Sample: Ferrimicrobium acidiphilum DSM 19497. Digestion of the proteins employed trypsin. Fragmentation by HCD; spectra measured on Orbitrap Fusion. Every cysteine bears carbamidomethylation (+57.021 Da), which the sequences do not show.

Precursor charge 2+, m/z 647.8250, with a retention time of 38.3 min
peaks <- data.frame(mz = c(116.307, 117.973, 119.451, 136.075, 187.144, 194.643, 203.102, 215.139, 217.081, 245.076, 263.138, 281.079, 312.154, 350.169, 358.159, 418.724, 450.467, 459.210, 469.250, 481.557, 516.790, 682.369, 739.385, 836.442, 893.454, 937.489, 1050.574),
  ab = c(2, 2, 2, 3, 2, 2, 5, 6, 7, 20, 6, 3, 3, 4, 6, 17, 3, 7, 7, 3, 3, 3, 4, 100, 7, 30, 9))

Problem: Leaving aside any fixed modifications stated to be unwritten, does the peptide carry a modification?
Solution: Yes, list deamidation on N1.

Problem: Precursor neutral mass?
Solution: 1293.635 Da = 2 × (m/z − 1.00728).

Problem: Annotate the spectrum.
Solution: 682.369 is y5 | 739.385 is y6 +G | 836.442 is y7 +P | 418.724 is y7^2 | 937.489 is y8 +T | 469.250 is y8^2 | 1050.574 is y9 +I | 245.076 is b2 +N[Deamidated]E | 358.159 is b3 +I | 459.210 is b4 +T | 516.790 is y9-18^2 | 217.081 is a2 | 187.144 is internal IT-28 | 215.139 is internal IT

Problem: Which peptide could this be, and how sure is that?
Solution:
1) N[Deamidated]EITPGNFVFR, probability 98%